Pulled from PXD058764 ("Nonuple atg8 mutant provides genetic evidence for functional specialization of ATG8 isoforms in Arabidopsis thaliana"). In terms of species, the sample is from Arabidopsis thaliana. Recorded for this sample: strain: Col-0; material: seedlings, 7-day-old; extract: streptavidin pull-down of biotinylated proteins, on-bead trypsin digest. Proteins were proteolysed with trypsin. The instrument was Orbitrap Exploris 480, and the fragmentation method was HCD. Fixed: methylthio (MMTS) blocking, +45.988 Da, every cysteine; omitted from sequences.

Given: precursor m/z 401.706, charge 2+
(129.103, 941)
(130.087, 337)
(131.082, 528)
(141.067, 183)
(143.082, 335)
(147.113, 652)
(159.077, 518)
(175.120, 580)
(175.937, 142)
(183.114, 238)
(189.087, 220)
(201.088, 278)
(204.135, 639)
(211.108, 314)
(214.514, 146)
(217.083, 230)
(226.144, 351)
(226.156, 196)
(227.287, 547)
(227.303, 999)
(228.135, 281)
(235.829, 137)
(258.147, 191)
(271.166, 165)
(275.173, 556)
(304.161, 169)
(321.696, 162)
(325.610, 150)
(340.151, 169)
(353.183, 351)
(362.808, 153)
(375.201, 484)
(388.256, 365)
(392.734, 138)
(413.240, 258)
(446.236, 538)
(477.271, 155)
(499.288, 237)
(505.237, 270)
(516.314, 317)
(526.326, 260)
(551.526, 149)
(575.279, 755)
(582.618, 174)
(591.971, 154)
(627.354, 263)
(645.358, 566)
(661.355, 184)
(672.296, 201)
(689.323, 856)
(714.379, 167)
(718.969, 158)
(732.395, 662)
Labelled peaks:
ion	m/z
y1	175.120
b2-NH3	211.108
b2	228.135
y2	304.161
b3-NH3	340.151
y3	375.201
y4	446.236
y5	575.279
y6-NH3	672.296
y6	689.323
Sequences that fit:
1) LNEAAER 0.99
Modifications: none | Theoretical neutral mass: 801.3981 Da | Order not fixed by the main ion series: none